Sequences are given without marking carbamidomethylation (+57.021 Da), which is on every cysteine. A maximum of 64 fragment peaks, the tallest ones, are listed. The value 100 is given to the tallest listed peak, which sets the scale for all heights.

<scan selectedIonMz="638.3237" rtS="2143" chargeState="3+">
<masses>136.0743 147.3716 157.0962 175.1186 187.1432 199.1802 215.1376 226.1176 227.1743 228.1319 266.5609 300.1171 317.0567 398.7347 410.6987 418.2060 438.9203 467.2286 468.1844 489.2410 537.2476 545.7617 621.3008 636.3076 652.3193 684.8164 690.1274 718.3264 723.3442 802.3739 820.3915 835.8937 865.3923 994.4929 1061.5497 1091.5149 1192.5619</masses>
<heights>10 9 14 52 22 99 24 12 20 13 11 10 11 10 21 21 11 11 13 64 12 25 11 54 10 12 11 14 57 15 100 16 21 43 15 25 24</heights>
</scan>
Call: LINSVGHTGDVPSFAGADR, confident
Elemental formula: C82H129N25O28
Matched intensity: 70%
Cleavages seen: 10 of 18
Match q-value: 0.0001
Protein's organism: Toxoplasma gondii
Precursor neutral mass: 1911.949 Da
Order taken from the database: N3-H7, G9-D10, G16-D18
Interpreted peaks:
- 157.0962: internal VG
- 175.1186: y1
- 199.1802: a2
- 227.1743: b2
- 228.1319: internal IN
- 410.6987: y8^2
- 418.2060: y4
- 489.2410: y5
- 537.2476: y11-H2O^2
- 636.3076: y6
- 684.8164: y14-H2O^2
- 723.3442: y7
- 802.3739: y8-H2O
- 820.3915: y8
- 994.4929: b10
- 1091.5149: y11
- 1192.5619: y12

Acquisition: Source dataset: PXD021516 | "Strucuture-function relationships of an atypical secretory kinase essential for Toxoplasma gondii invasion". The sample originates from Toxoplasma gondii GT1. Digested with trypsin. The instrument was Q Exactive Plus.